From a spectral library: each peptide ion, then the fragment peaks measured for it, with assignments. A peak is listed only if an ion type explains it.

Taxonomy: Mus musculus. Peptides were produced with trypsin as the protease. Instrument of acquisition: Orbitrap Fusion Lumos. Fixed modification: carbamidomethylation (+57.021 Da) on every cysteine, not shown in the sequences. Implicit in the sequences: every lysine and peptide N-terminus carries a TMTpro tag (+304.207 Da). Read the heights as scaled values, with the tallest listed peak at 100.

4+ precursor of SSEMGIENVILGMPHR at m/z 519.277
mass: 102.056 height: 64 id: Imm-E,
mass: 104.054 height: 70 id: Imm-M,
mass: 175.120 height: 96 id: y1,
mass: 392.205 height: 53 id: y3-NH3,
mass: 409.232 height: 78 id: y3,
mass: 479.279 height: 52 id: b2,
mass: 597.295 height: 100 id: y5,
mass: 608.326 height: 78 id: b3,
mass: 710.381 height: 96 id: y6,
mass: 796.390 height: 45 id: b5,
mass: 823.463 height: 64 id: y7
Estimated confidence: 99%

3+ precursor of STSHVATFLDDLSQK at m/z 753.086
mass: 110.072 height: 97 id: Imm-H,
mass: 120.081 height: 24 id: Imm-F,
mass: 231.114 height: 9 id: internal TF-H2O,
mass: 249.125 height: 16 id: internal TF,
mass: 305.216 height: 20 id: cleaved tag,
mass: 350.193 height: 21 id: b4-H2O²⁺,
mass: 359.198 height: 100 id: b4²⁺,
mass: 408.733 height: 36 id: b5²⁺,
mass: 444.252 height: 33 id: b6²⁺,
mass: 451.322 height: 42 id: y1,
mass: 485.770 height: 70 id: b7-H2O²⁺,
mass: 493.300 height: 11 id: b2,
mass: 494.779 height: 13 id: b7²⁺,
mass: 562.322 height: 15 id: b3-H2O,
mass: 580.329 height: 63 id: b3,
mass: 666.414 height: 32 id: y3,
mass: 717.393 height: 35 id: b4,
mass: 1009.548 height: 10 id: y6
Estimated confidence: 99%